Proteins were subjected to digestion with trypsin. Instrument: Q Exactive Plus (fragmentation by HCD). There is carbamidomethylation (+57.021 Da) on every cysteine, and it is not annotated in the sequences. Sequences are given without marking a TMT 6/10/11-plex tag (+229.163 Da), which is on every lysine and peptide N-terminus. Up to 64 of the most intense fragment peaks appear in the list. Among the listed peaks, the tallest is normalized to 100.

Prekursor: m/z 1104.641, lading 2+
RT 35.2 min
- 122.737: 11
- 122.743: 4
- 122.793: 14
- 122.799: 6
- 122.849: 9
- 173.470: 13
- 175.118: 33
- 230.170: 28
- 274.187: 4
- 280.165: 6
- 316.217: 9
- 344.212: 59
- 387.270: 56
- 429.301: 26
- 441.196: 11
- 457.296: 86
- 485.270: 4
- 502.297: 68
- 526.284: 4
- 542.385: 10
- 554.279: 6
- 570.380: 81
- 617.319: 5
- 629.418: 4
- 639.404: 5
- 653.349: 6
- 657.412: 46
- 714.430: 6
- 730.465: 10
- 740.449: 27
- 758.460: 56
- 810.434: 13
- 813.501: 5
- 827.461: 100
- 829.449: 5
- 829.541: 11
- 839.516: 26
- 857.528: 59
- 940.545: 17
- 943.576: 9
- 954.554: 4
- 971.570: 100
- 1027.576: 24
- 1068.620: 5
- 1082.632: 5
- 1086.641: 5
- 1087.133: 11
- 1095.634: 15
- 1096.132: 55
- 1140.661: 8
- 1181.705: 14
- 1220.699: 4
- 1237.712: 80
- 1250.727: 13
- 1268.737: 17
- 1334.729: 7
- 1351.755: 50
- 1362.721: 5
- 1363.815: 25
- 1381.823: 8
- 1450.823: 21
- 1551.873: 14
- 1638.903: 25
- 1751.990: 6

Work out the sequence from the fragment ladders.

Precursor (2+) at m/z 1104.641: neutral mass 2207.267 Da.

y series | from C-terminus | start H2O + H+ (19.018):
y1 175.118: +156.100 = R
y2 274.187: +99.069 = V
y3 387.270: +113.083 = L/I
y4 502.297: +115.027 = D
y5 617.319: +115.022 = D
y7 827.461: +210.142 = tentatively L/I + P, order unknown
y8 940.545: +113.084 = L/I
y9 1027.576: +87.031 = S
y10 1140.661: +113.085 = L/I
y11 1237.712: +97.051 = P
y12 1351.755: +114.043 = N
y13 1450.823: +99.068 = V
y14 1551.873: +101.050 = T
y15 1638.903: +87.030 = S
y16 1751.990: +113.087 = L/I
Final y -> MH+: 456.28 = tentatively A + R, or L/I + N, or Q + V, after taking off the terminal +229.16, order unknown

Beginning at a proton (1.007), read the b ions from the N-terminus:
b1 344.212: +343.205 = N with the terminal +229.16
b2 457.296: +113.084 = L/I
b3 570.380: +113.084 = L/I
b4 657.412: +87.032 = S
b5 758.460: +101.048 = T
b6 857.528: +99.068 = V
b7 971.570: +114.042 = N
b8 1068.620: +97.050 = P
b9 1181.705: +113.085 = L/I
b10 1268.737: +87.032 = S
b11 1381.823: +113.086 = L/I

The steps fix NLLSTVNPLSL{210.142}DDLVR, where a mass stands for residues that they leave open. Leu and Ile weigh the same, so both are written L.

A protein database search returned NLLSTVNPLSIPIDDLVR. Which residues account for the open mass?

PI accounts for the 210.142 gap (calc. 210.137).
Peptide mass: 2207.273 Da (calculated).

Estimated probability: 99%
Marked peaks:
- y7, 827.461
- b7, 971.570
- b2, 457.296
- b3, 570.380
- y11, 1237.712
- y4, 502.297
- b1, 344.212
- b6, 857.528
- b5, 758.460
- y3, 387.270
- precursor-NH3 2+, 1096.132
- y12, 1351.755
- b4, 657.412
- y1, 175.118
- whole tag, 230.170
- b5-H2O, 740.449
- a2, 429.301
- b6-H2O, 839.516
- b11-H2O, 1363.815
- y15, 1638.903
- y9, 1027.576
- y13, 1450.823
- b10, 1268.737
- y8, 940.545
- precursor-H2O 2+, 1095.634
- b9, 1181.705
- y14, 1551.873
- b10-H2O, 1250.727
- y7-NH3, 810.434
- int(PIDD), 441.196
- a5, 730.465
- a3, 542.385
- a7, 943.576
- a1, 316.217
- y10, 1140.661
- b11, 1381.823
- y12-NH3, 1334.729
- int(PIDDL), 554.279
- y16, 1751.990
- int(PIDDLV), 653.349
- b8, 1068.620
- b4-H2O, 639.404
- y5, 617.319
- y2, 274.187
- a4, 629.418
- y4-NH3, 485.270